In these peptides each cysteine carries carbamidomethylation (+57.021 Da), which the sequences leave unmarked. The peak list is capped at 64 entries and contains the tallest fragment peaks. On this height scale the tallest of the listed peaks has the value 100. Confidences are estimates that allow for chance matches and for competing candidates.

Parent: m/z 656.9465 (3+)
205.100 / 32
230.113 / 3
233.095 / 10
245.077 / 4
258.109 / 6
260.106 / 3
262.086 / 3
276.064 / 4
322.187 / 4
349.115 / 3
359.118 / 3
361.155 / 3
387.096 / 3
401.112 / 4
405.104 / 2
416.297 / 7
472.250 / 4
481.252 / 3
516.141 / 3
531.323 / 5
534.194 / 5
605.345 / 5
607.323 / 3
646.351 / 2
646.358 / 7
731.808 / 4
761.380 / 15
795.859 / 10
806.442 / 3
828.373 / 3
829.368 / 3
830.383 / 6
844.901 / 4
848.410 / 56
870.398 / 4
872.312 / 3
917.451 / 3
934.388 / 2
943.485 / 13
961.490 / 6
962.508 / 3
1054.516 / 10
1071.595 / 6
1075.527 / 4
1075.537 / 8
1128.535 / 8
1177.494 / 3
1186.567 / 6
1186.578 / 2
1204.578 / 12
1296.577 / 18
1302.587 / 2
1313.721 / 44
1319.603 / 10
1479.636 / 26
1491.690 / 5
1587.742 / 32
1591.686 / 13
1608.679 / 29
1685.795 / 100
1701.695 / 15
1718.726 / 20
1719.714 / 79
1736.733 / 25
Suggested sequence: TMQECDENLSDDDLKR (prob. 0.99)
Modified residues: only the fixed ones; Molecular formula: C76H125N23O34S2; Calculated monoisotopic mass: 1967.8201 Da; Intensity explained: 54%; Bond coverage: 13 of 15; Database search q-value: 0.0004; Protein match: EF-hand domain-containing protein (NEMVEDRAFT_v1g236522, A7RPP0); Organism: Nematostella vectensis; Order taken from the database: L14-R16
Peak assignments:
1719.714,y14-NH3
848.410,y7
205.100,a2
1608.679,y13
1479.636,y12
1736.733,y14
1718.726,y14-H2O
761.380,y6
943.485,y8-H2O
1204.578,y10
1319.603,y11
233.095,b2
1075.537,y9
416.297,y3
1186.567,y10-H2O
258.109,int(QE)
961.490,y8
531.323,y4
245.077,int(DE)
276.064,int(CD)
731.808,y12-NH3²⁺
260.106,int(MQ)
359.118,int(DEN)
387.096,int(ECD-H2O)
481.252,y8²⁺
230.113,int(QE-CO)
361.155,b3
405.104,int(ECD)
646.351,y5
934.388,y15²⁺
1302.587,y11-NH3

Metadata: organism=Nematostella vectensis. The digesting enzyme was trypsin. Data were collected on Q Exactive. Processing: isotope clusters collapsed and converted to charge 1; other peaks left as measured.